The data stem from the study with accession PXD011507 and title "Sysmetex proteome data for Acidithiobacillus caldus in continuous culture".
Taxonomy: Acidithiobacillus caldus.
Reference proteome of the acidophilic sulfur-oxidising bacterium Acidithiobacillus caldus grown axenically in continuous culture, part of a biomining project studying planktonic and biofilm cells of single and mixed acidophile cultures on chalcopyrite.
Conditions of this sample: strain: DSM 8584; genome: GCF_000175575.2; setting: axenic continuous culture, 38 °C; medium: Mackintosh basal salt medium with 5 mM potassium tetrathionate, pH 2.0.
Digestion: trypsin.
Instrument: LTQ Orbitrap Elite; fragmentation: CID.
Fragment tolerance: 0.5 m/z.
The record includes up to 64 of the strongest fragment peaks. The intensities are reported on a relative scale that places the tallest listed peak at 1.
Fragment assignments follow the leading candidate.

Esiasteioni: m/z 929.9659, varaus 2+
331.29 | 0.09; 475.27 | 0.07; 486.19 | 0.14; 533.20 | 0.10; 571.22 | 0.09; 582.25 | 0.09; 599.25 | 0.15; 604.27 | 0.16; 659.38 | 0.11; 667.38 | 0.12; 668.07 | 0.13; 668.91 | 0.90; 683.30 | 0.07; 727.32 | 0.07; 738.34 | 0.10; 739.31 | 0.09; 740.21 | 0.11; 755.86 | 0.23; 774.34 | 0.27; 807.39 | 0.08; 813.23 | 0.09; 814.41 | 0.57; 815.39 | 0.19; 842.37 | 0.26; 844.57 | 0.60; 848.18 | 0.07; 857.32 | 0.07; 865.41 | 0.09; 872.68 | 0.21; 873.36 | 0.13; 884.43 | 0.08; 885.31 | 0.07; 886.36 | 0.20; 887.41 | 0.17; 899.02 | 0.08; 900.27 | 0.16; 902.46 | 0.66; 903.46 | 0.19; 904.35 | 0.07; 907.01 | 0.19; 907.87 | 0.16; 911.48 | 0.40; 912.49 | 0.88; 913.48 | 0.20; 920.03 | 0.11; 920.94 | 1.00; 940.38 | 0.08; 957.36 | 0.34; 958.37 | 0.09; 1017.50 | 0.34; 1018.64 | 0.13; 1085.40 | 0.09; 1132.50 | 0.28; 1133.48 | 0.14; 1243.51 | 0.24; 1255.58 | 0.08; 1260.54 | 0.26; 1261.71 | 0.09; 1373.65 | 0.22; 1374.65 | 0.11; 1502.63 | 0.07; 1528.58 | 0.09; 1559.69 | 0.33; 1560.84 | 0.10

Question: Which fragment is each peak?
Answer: {"y(3)": 331.29, "y(5)": 533.20, "y(6)": 604.27, "y(8)": 774.34, "y(10)": 902.46, "y(11)": 1017.50, "y(12)": 1132.50, "y(13)": 1260.54, "y(14)": 1373.65, "y(15)": 1502.63, "y(16)": 1559.69, "y(17)++": 844.57, "y(18)++": 873.36, "b(5)": 486.19, "b(6)": 599.25, "b(7)": 727.32, "b(8)": 842.37, "b(9)": 957.36, "b(11)": 1085.40, "b(13)": 1255.58, "b(16)": 1528.58, "b(18)++": 857.32, "y(10)-H2O": 884.43, "y(13)-NH3": 1243.51, "b(6)-NH3": 582.25, "b(9)-NH3": 940.38, "a(6)": 571.22, "a(8)": 814.41, "prec-H2O++": 920.94, "y(10) 13C": 903.46, "b(9) 13C": 958.37, "y(11) 13C": 1018.64, "y(12) 13C": 1133.48, "y(13) 13C": 1261.71, "y(14) 13C": 1374.65, "y(16) 13C": 1560.84}

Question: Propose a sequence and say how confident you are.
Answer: NGKGEIQDDGAGLASDALK
How sure: very strong, 99%